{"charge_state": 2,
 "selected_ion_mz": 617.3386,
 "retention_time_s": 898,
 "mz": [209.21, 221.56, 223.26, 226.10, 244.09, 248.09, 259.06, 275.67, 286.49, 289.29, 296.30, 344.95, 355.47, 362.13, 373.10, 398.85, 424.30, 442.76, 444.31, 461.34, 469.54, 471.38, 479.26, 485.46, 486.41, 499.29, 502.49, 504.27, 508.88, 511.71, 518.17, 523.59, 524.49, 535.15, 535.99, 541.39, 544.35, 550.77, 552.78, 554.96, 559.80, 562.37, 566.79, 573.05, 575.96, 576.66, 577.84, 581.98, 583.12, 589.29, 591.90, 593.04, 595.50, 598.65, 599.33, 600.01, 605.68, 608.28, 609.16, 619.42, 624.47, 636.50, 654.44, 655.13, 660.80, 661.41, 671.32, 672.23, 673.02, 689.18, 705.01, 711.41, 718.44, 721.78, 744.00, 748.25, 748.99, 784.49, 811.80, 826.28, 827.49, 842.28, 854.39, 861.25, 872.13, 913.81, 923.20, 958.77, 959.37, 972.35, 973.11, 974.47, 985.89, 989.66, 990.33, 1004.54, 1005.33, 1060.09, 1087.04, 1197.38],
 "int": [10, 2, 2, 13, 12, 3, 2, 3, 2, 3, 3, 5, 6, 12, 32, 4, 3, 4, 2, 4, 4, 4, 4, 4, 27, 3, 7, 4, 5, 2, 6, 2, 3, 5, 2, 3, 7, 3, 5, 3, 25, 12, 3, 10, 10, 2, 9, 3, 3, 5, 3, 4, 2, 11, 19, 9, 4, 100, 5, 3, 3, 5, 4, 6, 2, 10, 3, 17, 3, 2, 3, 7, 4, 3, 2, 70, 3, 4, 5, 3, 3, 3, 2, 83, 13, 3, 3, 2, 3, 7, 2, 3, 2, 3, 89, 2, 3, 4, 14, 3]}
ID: DKEISVTVSQK, 0.99
Calculated mass: 1232.6612 Da
Share of listed intensity explained: 59%
Backbone bonds with an ion: 8 of 10
From protein: ATP-dependent Clp protease ATP-binding subunit ClpE (C8U37_10190, A0A2T5IR01)
Protein's organism: Trichococcus patagoniensis
Observed mass: 1232.663 Da
Assignments: b(2)-H2O = 226.10, b(2) = 244.09, y(3) = 362.13, b(3) = 373.10, y(10)++ = 559.80, y(5) = 562.37, b(5) = 573.05, parent-H2O++ = 608.28, b(6)-NH3 = 655.13, y(6) = 661.41, b(6) = 672.23, y(7) = 748.25, b(8)-H2O = 854.39, y(8) = 861.25, b(8) = 872.13, b(9) = 959.37, y(9)-H2O = 972.35, y(9) = 990.33

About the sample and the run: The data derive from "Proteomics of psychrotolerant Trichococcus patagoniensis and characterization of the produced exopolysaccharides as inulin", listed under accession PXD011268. Origin (species): Trichococcus patagoniensis. The sample: strain: DSM 18806T; material: cells; treatment: growth at 30 °C; extract: French press lysate, in-gel tryptic digest; fraction: gel slice a. Digestion of the proteins employed trypsin. The spectra come from LTQ Orbitrap, and fragmentation was by CID. Fragment tolerance: 0.5 m/z.